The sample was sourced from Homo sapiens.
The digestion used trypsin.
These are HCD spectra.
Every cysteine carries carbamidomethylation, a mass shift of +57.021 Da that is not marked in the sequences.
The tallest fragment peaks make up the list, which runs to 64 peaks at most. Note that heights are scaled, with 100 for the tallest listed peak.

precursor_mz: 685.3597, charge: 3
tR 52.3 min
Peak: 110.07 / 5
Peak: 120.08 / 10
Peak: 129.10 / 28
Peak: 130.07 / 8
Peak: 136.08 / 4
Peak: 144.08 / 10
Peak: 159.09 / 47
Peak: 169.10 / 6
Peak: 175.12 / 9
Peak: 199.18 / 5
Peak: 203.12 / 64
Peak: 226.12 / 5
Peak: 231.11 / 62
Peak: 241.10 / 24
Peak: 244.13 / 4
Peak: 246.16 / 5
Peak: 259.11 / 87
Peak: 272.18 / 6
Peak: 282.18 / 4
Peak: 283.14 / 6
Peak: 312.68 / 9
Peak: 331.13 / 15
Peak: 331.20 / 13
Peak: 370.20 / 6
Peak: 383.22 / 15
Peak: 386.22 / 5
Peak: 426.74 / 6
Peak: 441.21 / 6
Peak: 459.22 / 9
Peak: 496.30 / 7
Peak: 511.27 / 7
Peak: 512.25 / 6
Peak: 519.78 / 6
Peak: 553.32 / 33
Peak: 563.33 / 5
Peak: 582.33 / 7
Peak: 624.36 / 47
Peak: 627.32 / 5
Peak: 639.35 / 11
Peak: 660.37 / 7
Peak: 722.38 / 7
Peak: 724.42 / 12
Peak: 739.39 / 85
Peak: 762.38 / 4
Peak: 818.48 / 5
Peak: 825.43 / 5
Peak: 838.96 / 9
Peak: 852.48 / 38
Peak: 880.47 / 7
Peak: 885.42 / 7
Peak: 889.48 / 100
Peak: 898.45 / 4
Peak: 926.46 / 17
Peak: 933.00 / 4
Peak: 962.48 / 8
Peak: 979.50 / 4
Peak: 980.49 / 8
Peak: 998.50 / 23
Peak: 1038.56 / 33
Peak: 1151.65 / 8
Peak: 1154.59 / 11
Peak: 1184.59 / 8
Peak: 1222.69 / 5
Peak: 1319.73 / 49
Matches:
1) (ac)-FSTGGDKPAIWLDAGIHAR, 0.99
Calculated mass: 2053.0381 Da; Explained intensity: 66%; Backbone bonds with an ion: 15 of 18; Neutral mass: 2053.057 Da
Marked peaks: y1 at 175.12, y2 at 246.16, y3 at 383.22, y4 at 496.30, y5 at 553.32, y6 at 624.36, y6^2 at 312.68, y7 at 739.39, y7^2 at 370.20, y8 at 852.48, y8^2 at 426.74, y9 at 1038.56, y9^2 at 519.78, y10 at 1151.65, y12 at 1319.73, y12^2 at 660.37, y13^2 at 724.42, y16^2 at 838.96, y17^2 at 889.48, y18^2 at 933.00, y9-NH3^2 at 511.27, y17-H2O^2 at 880.47, b2-H2O at 259.11, b9-H2O at 885.42, b10-H2O at 998.50, b11-H2O at 1184.59, int PA at 169.10, int DK at 244.13, int PAI at 282.18, int TGGD at 331.13, H immonium at 110.07, F immonium at 120.08, W immonium at 159.09